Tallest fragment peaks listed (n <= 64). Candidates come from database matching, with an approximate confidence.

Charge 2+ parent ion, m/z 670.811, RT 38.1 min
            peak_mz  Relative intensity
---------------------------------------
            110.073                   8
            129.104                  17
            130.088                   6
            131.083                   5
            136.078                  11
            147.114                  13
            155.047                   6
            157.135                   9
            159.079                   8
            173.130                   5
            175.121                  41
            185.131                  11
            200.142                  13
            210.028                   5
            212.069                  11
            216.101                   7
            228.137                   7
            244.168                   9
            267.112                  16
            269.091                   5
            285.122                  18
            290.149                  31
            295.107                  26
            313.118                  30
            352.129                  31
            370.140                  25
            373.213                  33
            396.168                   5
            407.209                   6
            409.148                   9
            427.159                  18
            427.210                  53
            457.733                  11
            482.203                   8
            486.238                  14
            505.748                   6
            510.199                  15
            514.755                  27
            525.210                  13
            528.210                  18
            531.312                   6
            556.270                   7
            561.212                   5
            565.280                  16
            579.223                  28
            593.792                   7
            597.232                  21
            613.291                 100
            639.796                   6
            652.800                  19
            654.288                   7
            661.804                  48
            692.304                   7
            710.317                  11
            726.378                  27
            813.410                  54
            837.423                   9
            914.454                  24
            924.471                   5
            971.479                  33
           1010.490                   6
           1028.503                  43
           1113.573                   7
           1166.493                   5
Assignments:
| m/z | ion |
|---|---|
| 175.121 | y(1) |
| 290.149 | y(2) |
| 427.210 | y(3) |
| 613.291 | y(4) |
| 726.378 | y(5) |
| 813.410 | y(6) |
| 407.209 | y(6)²⁺ |
| 914.454 | y(7) |
| 457.733 | y(7)²⁺ |
| 971.479 | y(8) |
| 1028.503 | y(9) |
| 514.755 | y(9)²⁺ |
| 565.280 | y(10)²⁺ |
| 593.792 | y(11)²⁺ |
| 155.047 | b(2) |
| 212.069 | b(3) |
| 313.118 | b(4) |
| 370.140 | b(5) |
| 427.159 | b(6) |
| 528.210 | b(7) |
| 1166.493 | b(12) |
| 1010.490 | y(9)-H2O |
| 505.748 | y(9)-H2O²⁺ |
| 556.270 | y(10)-H2O²⁺ |
| 295.107 | b(4)-H2O |
| 352.129 | b(5)-H2O |
| 409.148 | b(6)-H2O |
| 510.199 | b(7)-H2O |
| 597.232 | b(8)-H2O |
| 710.317 | b(9)-H2O |
| 285.122 | a(4) |
| 661.804 | parent-H2O²⁺ |
| 131.083 | int(GT-CO) |
| 159.079 | int(GT) |
| 216.101 | int(GTG) |
| 110.073 | immonium H |
ID: GN[-17.0265]GTGGTSIWHDR
Match probability: 75%
Lower-ranked matches: other (confidence 25%)

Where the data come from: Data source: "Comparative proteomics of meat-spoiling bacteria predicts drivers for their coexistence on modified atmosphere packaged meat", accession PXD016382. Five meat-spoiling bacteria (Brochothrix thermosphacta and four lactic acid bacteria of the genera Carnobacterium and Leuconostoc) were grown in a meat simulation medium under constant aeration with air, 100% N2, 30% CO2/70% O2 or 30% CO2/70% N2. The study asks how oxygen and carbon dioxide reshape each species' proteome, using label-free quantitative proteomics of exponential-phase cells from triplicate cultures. The sample: material: bacterial cells; medium: meat simulation medium; time: exponential growth phase. The digest was prepared with trypsin. The instrument was Q Exactive HF-X, and the fragmentation method was HCD.